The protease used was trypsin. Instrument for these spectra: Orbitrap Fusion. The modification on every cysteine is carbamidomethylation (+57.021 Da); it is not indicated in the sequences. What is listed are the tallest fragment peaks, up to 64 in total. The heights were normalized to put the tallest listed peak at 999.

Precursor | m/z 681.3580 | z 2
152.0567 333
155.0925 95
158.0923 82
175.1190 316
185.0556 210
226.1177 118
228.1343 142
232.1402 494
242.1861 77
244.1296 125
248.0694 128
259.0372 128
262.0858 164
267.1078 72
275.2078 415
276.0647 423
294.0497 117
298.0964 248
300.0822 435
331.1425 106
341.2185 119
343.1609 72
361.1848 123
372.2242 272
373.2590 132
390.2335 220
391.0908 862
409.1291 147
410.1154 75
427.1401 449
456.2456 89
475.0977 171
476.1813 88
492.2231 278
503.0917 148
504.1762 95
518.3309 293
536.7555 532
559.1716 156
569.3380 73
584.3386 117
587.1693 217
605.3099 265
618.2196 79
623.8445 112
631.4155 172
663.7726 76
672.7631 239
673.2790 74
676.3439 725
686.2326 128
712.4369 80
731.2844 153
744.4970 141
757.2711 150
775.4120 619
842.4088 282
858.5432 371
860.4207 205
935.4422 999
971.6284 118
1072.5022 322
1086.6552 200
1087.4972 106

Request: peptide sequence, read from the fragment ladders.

The neutral mass is 1360.701 Da for the 2+ precursor at m/z 681.3580.

The y-ion series, read from the C-terminus, with a start of 19.018 (water plus a proton):
y2 275.2078: +256.1900 = tentatively K + K
y3 390.2335: +115.0257 = D
y4 518.3309: +128.0974 = K
y5 631.4155: +113.0846 = L/I
y6 744.4970: +113.0815 = L/I
y7 858.5432: +114.0462 = N
y8 971.6284: +113.0852 = L/I
y9 1086.6552: +115.0268 = D
Between the last y ion and the whole peptide (MH+): 275.05 = a gap consistent with C(+57.02) + D

Beginning at a proton (1.007), read the b ions from the N-terminus:
b2 276.0647: +275.0574 = a gap consistent with C(+57.02) + D
b3 391.0908: +115.0261 = D
b4 504.1762: +113.0854 = L/I
b5 618.2196: +114.0434 = N
b? 1087.4972: +469.2776 = residues left unassigned
The last b ion falls 256.20 short of MH+ minus water, which corresponds to tentatively K + K

So far the sequence reads [gap 275.0574]DLNLLKD[gap 256.1900], with masses in place of the unread parts. L = Leu or Ile.

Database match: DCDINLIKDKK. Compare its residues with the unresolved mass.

Gap 275.0574 -> DC[+57.0215] (275.058)
Gap 256.1900 -> KK (256.190)
Peptide mass: 1360.702 Da (calculated).

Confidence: firm
Peak assignments: a2 248.0694, y2 275.2078, b2 276.0647, internal-INL 341.2185, internal-DIN 343.1609, y3-H2O 372.2242, y3 390.2335, b3 391.0908, internal-DINL 456.2456, a4 476.1813, b4 504.1762, y4 518.3309, b5 618.2196, y10^2+ 623.8445, y5 631.4155, y6 744.4970, y7 858.5432, y8 971.6284, y9 1086.6552, b9 1087.4972